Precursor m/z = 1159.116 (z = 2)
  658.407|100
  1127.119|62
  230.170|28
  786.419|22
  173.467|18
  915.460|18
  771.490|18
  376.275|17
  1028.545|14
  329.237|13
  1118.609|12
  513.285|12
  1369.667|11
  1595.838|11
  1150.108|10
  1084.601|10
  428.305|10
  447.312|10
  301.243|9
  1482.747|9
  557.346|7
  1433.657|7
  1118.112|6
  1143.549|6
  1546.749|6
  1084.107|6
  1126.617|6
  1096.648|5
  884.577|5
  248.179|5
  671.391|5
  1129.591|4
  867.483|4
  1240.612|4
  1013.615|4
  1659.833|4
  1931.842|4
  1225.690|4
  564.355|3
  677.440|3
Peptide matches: {"(+229.16)-VVENDELEM(+15.99)EIIPNAK(+229.16)": 0.99}
PTMs: a TMT 6/10/11-plex tag on the N-terminus, oxidation on M9 and a TMT 6/10/11-plex tag on K16
Elemental formula: C95[13C]8H171N21[15N]2O34S
Theoretical neutral mass: 2316.2289 Da
Explained intensity: 80%
Bonds covered: 13 of 15
Taxon: Chaetomium thermophilum
Observed mass: 2316.217 Da
Identified fragments:
  658.407|100 y4
  1127.119|62 p-CH4SO++
  230.170|28 intact tag
  786.419|22 b5
  173.467|18 ?
  915.460|18 b6
  771.490|18 y5
  376.275|17 y1
  1028.545|14 b7
  329.237|13 b1
  1118.609|12 ?
  513.285|12 ?
  1369.667|11 b10-CH4SO
  1595.838|11 b12-CH4SO
  1150.108|10 p-H2O++
  1084.601|10 ?
  428.305|10 b2
  447.312|10 y2
  301.243|9 a1
  1482.747|9 b11-CH4SO
  557.346|7 b3
  1433.657|7 b10
  1118.112|6 ?
  1143.549|6 ?
  1546.749|6 b11
  1084.107|6 ?
  1126.617|6 ?
  1096.648|5 y8-CH4SO
  884.577|5 y6
  248.179|5 ?
  671.391|5 b4
  1129.591|4 ?
  867.483|4 ?
  1240.612|4 ?
  1013.615|4 y7
  1659.833|4 b12
  1931.842|4 ?
  1225.690|4 y9-CH4SO
  564.355|3 ?
  677.440|3 ?

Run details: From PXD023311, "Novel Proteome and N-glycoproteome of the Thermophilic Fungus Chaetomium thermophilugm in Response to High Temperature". Organism(s): Thermochaetoides thermophila. The sample: strain: CGMCC 3.17990; material: mycelium; medium: CCM medium; time: 3 days growth; temperature: 30, 50 and 55 °C mixed in one TMT set; fraction: 3. For digestion, trypsin was used. Spectra from Q Exactive Plus, fragmentation method HCD.